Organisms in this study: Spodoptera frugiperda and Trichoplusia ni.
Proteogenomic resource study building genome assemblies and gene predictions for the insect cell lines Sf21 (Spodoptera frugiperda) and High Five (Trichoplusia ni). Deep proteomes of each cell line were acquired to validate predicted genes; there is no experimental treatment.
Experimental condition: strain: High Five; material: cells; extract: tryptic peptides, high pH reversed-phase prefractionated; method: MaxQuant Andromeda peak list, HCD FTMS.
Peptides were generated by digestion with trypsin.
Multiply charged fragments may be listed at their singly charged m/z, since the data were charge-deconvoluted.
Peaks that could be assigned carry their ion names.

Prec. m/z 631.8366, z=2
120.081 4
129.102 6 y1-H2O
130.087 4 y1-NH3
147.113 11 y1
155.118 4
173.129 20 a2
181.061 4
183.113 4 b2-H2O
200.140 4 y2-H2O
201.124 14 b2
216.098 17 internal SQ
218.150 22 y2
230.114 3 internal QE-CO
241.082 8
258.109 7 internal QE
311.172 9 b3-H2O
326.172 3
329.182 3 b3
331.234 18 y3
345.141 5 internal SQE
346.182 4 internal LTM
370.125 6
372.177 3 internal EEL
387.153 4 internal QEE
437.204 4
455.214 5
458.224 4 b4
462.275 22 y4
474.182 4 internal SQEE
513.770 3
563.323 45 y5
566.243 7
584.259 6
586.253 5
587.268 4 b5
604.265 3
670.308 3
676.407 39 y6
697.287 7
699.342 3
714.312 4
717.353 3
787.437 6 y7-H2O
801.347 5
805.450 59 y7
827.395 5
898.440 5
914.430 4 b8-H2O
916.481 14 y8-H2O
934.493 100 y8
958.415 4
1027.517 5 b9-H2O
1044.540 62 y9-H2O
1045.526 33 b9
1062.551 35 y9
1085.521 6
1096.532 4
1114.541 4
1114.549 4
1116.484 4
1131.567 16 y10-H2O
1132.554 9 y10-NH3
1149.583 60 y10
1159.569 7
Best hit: LSQEELTMLAK
How sure: 0.99
Close rivals: none found
Formula: C54H95N13O19S
Error: -0.1 ppm
Intensity explained: 84%
Backbone bonds with an ion: 10 of 10
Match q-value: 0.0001
Observed mass: 1261.659 Da
Residues whose order the peaks leave open: none